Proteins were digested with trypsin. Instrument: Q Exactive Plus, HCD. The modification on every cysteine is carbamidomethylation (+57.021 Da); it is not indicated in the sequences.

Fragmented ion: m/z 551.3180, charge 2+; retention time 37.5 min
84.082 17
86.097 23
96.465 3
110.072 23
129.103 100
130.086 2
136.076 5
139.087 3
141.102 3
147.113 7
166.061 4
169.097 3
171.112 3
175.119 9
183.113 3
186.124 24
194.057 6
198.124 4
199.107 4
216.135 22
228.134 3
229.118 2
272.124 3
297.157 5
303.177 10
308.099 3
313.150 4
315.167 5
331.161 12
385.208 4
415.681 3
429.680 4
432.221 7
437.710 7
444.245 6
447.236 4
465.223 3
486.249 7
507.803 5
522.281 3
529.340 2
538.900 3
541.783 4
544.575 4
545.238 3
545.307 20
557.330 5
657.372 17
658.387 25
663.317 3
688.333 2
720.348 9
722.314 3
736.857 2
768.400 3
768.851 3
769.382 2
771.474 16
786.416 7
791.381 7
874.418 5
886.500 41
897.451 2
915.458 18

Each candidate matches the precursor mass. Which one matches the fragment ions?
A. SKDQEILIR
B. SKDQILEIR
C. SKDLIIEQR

Answer: C
Matched b and y ions: 6 for A, 6 for B and 12 for C.

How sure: 99%
Assigned peaks: 84.082 [Imm-K-NH3]; 86.097 [Imm-L/I]; 175.119 [y1]; 198.124 [b2-H2O]; 199.107 [b2-NH3]; 216.135 [b2]; 303.177 [y2]; 313.150 [b3-H2O]; 331.161 [b3]; 432.221 [y3]; 444.245 [b4]; 507.803 [y8^2]; 545.307 [y4]; 557.330 [b5]; 658.387 [y5]; 771.474 [y6]; 886.500 [y7]